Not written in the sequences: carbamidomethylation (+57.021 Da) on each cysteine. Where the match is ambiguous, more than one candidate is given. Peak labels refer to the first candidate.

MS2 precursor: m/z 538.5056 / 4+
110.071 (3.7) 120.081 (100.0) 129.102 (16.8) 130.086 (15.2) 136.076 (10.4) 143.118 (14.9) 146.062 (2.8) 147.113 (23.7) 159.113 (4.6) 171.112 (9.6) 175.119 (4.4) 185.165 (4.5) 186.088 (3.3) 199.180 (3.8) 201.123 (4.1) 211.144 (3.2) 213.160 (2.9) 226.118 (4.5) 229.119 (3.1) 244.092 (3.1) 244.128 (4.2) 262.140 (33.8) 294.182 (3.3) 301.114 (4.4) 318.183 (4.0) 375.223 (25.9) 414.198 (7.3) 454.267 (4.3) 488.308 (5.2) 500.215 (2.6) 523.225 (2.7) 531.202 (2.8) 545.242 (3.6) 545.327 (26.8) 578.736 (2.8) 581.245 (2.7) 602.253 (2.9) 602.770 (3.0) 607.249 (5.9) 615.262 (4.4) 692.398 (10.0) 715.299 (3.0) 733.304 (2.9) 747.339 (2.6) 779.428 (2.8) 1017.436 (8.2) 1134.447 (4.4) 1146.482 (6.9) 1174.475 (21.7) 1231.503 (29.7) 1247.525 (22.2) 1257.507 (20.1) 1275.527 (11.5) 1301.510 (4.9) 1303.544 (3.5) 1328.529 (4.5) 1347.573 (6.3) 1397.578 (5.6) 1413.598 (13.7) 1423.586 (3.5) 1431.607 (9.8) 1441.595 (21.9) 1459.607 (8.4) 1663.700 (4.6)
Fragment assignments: y1 +K at 147.11, y2 +D at 262.14, y3 +L at 375.22, y4 +L at 488.31, y5 +G at 545.33, y6 +F at 692.40, y7 +S at 779.43, y13++ at 747.34, b2 +LG at 171.11, b4 +QD at 414.20, b5 +M at 545.24, b10 at 1174.48, b11 +T at 1275.53, b13 +PS at 1459.61, b15 +FG at 1663.70, y1-H2O at 129.10, y1-NH3 at 130.09, y2-H2O at 244.13, b11-H2O at 1257.51, b13-H2O at 1441.60, a2 at 143.12, a10 at 1146.48, a11 at 1247.53, a13 at 1431.61, int(GQ) at 186.09, int(LS) at 201.12, int(LD) at 229.12, int(QD) at 244.09, int(GQD) at 301.11, int(FGL) at 318.18, immonium F at 120.08, immonium Y at 136.08
Peptide: LGQDMLSVYETPSFGLLDK with a calcium ion in place of two protons (+37.947 Da) (unlocalised) (0.90)
Protein match: Eukaryotic translation initiation factor 3 subunit B (LOC118264488, A0A2H1VIP1); Measured neutral mass: 2149.993 Da

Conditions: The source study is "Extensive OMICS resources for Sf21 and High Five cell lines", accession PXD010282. Species in the dataset: Spodoptera frugiperda and Trichoplusia ni. The sample: strain: Sf21; material: cells; extract: tryptic peptides, high pH reversed-phase prefractionated; method: MaxQuant Andromeda peak list, HCD FTMS. Peptides were generated by digestion with trypsin. Note that fragments of known charge are reported as if singly charged.